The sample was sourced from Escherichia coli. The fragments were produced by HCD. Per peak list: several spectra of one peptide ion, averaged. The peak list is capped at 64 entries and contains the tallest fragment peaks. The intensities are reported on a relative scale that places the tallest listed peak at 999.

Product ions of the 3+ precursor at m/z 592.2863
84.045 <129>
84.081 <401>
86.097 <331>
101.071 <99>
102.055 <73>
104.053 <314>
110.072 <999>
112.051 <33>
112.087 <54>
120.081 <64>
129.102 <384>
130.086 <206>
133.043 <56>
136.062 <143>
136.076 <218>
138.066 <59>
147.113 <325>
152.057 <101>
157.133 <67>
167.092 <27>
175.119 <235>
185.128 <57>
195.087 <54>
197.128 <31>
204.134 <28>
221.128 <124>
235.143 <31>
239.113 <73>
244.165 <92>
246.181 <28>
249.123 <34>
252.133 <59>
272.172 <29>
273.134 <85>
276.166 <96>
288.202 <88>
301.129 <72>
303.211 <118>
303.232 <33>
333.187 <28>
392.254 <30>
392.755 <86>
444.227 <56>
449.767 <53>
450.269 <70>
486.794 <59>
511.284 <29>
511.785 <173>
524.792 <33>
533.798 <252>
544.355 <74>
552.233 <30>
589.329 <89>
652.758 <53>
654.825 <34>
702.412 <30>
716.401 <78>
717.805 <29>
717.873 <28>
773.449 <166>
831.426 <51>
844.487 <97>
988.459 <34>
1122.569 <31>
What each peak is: 110.072 imm(H), 84.081 imm(K-NH3), 129.102 y1-H2O, 86.097 imm(L/I), 147.113 y1, 104.053 imm(M), 130.086 y1-NH3, 303.211 y2, 716.401 y7, 544.355 y5, 112.087 imm(R-NH3), 831.426 y8, 654.825 y12++, 1122.569 y11
Interpretation: MPTHWGPHDGDAGIRK
Estimated probability: 0.90
Monoisotopic mass: 1773.8369 Da
Share of listed intensity explained: 48%
Cleavages seen: 7 of 15
Protein match: L-rhamnonate dehydratase (rhmD, P77215)
Organism: Escherichia coli
Order not fixed by the main ion series: M1-H4, G6-H8, G10-D11, A12-I14